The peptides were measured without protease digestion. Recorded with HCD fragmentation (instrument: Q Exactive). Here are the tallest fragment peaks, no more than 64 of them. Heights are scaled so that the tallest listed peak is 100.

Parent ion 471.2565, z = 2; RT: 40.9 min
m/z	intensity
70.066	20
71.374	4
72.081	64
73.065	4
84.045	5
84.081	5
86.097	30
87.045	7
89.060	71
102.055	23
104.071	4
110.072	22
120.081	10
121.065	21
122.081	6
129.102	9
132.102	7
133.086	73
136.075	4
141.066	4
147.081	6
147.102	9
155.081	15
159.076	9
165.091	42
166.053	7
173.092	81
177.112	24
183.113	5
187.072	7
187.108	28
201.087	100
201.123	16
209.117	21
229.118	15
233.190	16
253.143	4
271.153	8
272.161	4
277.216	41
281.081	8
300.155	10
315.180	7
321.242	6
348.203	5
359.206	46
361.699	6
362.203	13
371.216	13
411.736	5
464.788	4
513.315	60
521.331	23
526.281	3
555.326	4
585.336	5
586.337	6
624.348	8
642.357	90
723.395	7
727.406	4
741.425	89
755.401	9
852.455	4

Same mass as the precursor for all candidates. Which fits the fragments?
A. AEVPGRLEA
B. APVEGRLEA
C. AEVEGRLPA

AEVEGRLPA (C).

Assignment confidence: 99%
Annotated peaks:
201.09  b2
642.36  y6
741.43  y7
173.09  a2
72.08  imm(V)
513.32  y5
86.10  imm(L/I)
187.11  y2
102.06  imm(E)
70.07  imm(P)
201.12  int(EV-CO)
229.12  int(EV)
371.22  y7²⁺
300.16  b3
159.08  int(EG-CO)
755.40  b7
624.35  y6-H2O
187.07  int(EG)
84.05  imm(E-H2O)
852.46  b8
272.16  a3
727.41  a7